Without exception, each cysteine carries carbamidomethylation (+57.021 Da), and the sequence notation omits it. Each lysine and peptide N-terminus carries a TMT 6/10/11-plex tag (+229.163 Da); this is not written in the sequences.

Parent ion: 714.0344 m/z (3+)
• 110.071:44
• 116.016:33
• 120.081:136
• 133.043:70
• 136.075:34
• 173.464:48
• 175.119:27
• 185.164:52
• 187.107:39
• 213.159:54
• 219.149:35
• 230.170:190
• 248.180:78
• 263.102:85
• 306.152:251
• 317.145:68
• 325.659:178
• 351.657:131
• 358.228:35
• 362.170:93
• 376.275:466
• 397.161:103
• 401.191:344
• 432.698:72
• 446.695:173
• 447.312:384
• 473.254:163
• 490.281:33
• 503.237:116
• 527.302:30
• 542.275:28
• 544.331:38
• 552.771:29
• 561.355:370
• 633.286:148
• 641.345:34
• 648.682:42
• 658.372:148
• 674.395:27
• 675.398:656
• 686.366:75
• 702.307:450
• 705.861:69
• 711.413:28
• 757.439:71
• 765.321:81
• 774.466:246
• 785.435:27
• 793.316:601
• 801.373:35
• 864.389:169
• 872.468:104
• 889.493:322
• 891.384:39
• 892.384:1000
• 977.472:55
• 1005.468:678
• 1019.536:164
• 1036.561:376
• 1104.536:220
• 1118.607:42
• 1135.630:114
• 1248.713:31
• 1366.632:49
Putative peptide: GADCCVLVFDVNNAK
Confidence in the match: 99%
Mods: only the fixed ones | Formula: C86[13C]8H152N22[15N]2O28S2 | Precursor mass error: -2.1 ppm | Matched intensity: 73% | Bonds covered: 13 of 14 | Protein: Rab small monomeric GTPase-like protein (CTHT_0065990, G0SGE1) | Taxon: Chaetomium thermophilum | Measured neutral mass: 2139.081 Da | Order taken from the database: G1-A2
Fragment annotation: [(120.08, "imm F"), (133.04, "imm C(cam)"), (185.16, "VL-CO internal"), (213.16, "VL internal"), (230.17, "cleaved tag"), (263.10, "FD internal"), (358.23, "b2"), (362.17, "VFD internal"), (376.28, "y1"), (447.31, "y2"), (473.25, "b3"), (544.33, "y3-NH3"), (561.36, "y3"), (633.29, "b4"), (658.37, "y4-NH3"), (674.40, "y10^2"), (675.40, "y4"), (757.44, "y5-NH3"), (765.32, "a5"), (774.47, "y5"), (793.32, "b5"), (864.39, "a6"), (872.47, "y6-NH3"), (889.49, "y6"), (892.38, "b6"), (977.47, "a7"), (1005.47, "b7"), (1019.54, "y7-NH3"), (1036.56, "y7"), (1104.54, "b8"), (1118.61, "y8-NH3"), (1135.63, "y8"), (1248.71, "y9"), (1366.63, "b10")]

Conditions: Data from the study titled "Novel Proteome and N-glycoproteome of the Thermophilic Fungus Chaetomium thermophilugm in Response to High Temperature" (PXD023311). Organism: Thermochaetoides thermophila. Sample conditions: strain: CGMCC 3.17990; material: mycelium; medium: CCM medium; time: 3 days growth; temperature: 30, 50 and 55 °C mixed in one TMT set; fraction: 3. Proteins were digested with trypsin. The peptide ions were fragmented by HCD; the mass spectrometer was Q Exactive Plus.